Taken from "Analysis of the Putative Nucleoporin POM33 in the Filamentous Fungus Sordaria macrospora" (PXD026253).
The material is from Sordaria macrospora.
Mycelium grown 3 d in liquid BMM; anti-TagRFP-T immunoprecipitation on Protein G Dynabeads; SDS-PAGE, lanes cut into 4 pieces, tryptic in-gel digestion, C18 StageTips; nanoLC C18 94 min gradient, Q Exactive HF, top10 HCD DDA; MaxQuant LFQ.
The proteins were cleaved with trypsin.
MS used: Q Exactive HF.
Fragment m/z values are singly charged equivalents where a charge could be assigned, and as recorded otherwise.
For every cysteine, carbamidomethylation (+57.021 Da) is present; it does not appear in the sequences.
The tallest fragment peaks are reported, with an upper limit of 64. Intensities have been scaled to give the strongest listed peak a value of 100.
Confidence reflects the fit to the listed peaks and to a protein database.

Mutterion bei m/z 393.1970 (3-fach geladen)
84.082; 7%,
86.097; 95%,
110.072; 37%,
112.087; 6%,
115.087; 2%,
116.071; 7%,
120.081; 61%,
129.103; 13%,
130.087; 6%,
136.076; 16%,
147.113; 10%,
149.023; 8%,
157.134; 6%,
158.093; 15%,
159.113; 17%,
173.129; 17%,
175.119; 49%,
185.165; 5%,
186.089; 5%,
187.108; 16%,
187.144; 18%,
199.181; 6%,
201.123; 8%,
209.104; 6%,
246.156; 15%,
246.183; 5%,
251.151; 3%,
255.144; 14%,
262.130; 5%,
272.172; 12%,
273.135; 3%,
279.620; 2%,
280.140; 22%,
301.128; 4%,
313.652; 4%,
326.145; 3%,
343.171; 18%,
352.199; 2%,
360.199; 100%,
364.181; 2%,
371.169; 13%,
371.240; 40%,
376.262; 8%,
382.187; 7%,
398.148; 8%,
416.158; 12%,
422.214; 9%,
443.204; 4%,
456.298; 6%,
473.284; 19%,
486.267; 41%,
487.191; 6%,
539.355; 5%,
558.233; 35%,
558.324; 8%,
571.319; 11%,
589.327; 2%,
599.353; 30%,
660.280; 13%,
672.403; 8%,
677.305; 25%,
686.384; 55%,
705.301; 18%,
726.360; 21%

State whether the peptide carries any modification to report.
None.

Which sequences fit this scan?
{"AAHYDFLNAR": "99%"}

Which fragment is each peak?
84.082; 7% [none],
86.097; 95% [imm L/I],
110.072; 37% [imm H],
112.087; 6% [imm R-NH3],
115.087; 2% [a2],
116.071; 7% [none],
120.081; 61% [imm F],
129.103; 13% [none],
130.087; 6% [none],
136.076; 16% [imm Y],
147.113; 10% [none],
149.023; 8% [none],
157.134; 6% [none],
158.093; 15% [y1-NH3],
159.113; 17% [none],
173.129; 17% [none],
175.119; 49% [y1],
185.165; 5% [none],
186.089; 5% [int(NA)],
187.108; 16% [none],
187.144; 18% [none],
199.181; 6% [none],
201.123; 8% [none],
209.104; 6% [int(AH)],
246.156; 15% [y2],
246.183; 5% [none],
251.151; 3% [none],
255.144; 14% [none],
262.130; 5% [b3-H2O],
272.172; 12% [none],
273.135; 3% [int(HY-CO)],
279.620; 2% [b5 2+],
280.140; 22% [b3],
301.128; 4% [int(HY)],
313.652; 4% [none],
326.145; 3% [none],
343.171; 18% [y3-NH3],
352.199; 2% [none],
360.199; 100% [y3],
364.181; 2% [none],
371.169; 13% [none],
371.240; 40% [none],
376.262; 8% [none],
382.187; 7% [none],
398.148; 8% [none],
416.158; 12% [int(HYD)],
422.214; 9% [none],
443.204; 4% [b4],
456.298; 6% [none],
473.284; 19% [y4],
486.267; 41% [none],
487.191; 6% [int(AHYD)],
539.355; 5% [none],
558.233; 35% [b5],
558.324; 8% [none],
571.319; 11% [none],
589.327; 2% [none],
599.353; 30% [none],
660.280; 13% [none],
672.403; 8% [none],
677.305; 25% [a6],
686.384; 55% [none],
705.301; 18% [b6],
726.360; 21% [none]

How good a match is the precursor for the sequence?
The calculated value is m/z 393.1965, and the resulting error is +1.3 ppm.

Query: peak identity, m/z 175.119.
Peak m/z 175.119 -> y1: the last residue (R), charge 1+.